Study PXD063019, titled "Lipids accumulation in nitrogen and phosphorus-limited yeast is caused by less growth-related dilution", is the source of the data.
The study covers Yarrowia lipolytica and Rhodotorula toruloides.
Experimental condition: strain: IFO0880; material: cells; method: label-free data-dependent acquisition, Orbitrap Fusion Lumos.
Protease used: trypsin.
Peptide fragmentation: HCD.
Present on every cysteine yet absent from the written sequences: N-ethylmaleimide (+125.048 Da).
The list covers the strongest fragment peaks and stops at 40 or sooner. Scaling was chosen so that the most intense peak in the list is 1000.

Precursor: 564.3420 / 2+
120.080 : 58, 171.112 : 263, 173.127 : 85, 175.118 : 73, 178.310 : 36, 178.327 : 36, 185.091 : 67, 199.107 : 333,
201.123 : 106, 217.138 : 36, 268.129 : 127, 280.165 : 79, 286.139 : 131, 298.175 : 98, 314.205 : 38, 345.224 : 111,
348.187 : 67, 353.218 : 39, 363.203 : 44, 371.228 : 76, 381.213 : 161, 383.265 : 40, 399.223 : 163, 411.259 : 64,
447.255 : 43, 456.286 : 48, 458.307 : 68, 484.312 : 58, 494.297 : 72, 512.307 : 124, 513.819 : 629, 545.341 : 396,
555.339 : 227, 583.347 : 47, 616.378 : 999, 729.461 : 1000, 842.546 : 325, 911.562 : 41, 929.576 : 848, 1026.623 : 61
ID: TPSLLASLGIR
P(correct): 99%
Molecular formula: C50H90N14O15
Precursor error: -1.4 ppm
Bond coverage: 9 of 10
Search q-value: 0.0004
Assigned peaks: 175.118 (y_1+) | 345.224 (y_3+) | 458.307 (y_4+) | 545.341 (y_5+) | 616.378 (y_6+) | 729.461 (y_7+) | 842.546 (y_8+) | 929.576 (y_9+) | 1026.623 (y_10+) | 513.819 (y_10++) | 199.107 (b_2+) | 286.139 (b_3+) | 399.223 (b_4+) | 512.307 (b_5+) | 583.347 (b_6+) | 911.562 (y_9-H2O+) | 456.286 (y_9-H2O++) | 268.129 (b_3-H2O+) | 381.213 (b_4-H2O+) | 494.297 (b_5-H2O+) | 171.112 (a_2+) | 371.228 (a_4+) | 484.312 (a_5+) | 555.339 (precursor-H2O++) | 173.127 (SL-CO internal) | 185.091 (PS internal) | 201.123 (SL internal) | 280.165 (PSL-H2O internal) | 298.175 (PSL internal) | 314.205 (SLL internal) | 411.259 (PSLL internal)